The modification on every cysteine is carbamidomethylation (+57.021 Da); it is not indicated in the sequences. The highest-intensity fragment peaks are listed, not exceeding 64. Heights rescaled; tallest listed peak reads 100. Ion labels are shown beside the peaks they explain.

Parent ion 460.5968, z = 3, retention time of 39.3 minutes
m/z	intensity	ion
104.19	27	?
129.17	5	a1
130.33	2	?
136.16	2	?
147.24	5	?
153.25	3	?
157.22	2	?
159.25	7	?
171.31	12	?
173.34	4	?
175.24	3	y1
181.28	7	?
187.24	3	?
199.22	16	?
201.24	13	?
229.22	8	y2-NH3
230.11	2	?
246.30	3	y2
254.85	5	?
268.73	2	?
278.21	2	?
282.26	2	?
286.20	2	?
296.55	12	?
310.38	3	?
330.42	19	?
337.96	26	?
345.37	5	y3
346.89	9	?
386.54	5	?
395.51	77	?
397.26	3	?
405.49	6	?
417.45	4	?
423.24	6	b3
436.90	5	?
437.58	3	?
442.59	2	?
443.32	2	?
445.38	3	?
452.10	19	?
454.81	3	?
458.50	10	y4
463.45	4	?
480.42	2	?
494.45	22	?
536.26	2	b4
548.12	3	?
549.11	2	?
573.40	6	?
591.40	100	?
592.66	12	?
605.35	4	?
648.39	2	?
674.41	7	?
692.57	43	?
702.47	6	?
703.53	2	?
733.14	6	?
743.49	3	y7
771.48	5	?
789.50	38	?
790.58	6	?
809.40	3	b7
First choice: RHEITGDILVAR 0.99
Modified residues: none
Elemental formula: C59H102N20O18
Backbone bonds with an ion: 8 of 11
From protein: MAGUK p55 subfamily member 4 (Mpp4, Q6P7F1)
Residues: 169-180
Taxon: Mus musculus
Order not fixed by the main ion series: R1-E3, G6-D7

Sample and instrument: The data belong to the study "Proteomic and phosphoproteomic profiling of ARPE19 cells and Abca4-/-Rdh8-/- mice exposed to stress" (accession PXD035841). The study's record names Homo sapiens and Mus musculus. Digestion was done with trypsin. Note that the data were acquired on Orbitrap Fusion Lumos with HCD fragmentation. Fragment tolerance: 0.5 m/z.